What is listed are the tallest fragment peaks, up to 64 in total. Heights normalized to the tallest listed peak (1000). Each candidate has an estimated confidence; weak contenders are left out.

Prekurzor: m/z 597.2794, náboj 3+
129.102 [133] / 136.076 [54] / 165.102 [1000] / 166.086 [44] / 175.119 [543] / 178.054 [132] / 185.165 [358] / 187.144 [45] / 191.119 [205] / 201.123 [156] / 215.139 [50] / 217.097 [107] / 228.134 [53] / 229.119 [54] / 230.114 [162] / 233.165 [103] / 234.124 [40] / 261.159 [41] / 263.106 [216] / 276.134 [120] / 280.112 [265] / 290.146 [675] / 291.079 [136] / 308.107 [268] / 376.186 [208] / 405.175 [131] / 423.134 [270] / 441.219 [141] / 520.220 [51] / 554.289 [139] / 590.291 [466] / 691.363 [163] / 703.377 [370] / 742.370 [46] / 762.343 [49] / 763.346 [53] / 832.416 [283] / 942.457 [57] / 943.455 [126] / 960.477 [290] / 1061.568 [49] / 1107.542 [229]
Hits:
1) FC[+57.0215]FDLFQEIGKDDR (prob. 0.99)
Mods: carbamidomethylation on C2
Formula: C80H116N20O25S
Theoretical neutral mass: 1788.8141 Da
Precursor mass error: +1.3 ppm
Explained intensity: 58%
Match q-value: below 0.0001
Order not shown by the fragments: F1-C2, F3-L5, G10-K11
Annotation: 175.119 [y1], 201.123 [int(DL-28)], 229.119 [int(DL)], 233.165 [int(LF-28)], 261.159 [int(LF)], 276.134 [int(FQ)], 280.112 [a2], 290.146 [y2], 308.107 [b2], 376.186 [int(FDL)], 405.175 [y3], 423.134 [int(C[+57.0215]FD)], 590.291 [y5], 703.377 [y6], 832.416 [y7], 942.457 [y8-18], 943.455 [y8-17], 960.477 [y8], 1107.542 [y9]

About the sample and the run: Cleaved with trypsin. Acquired on Q Exactive.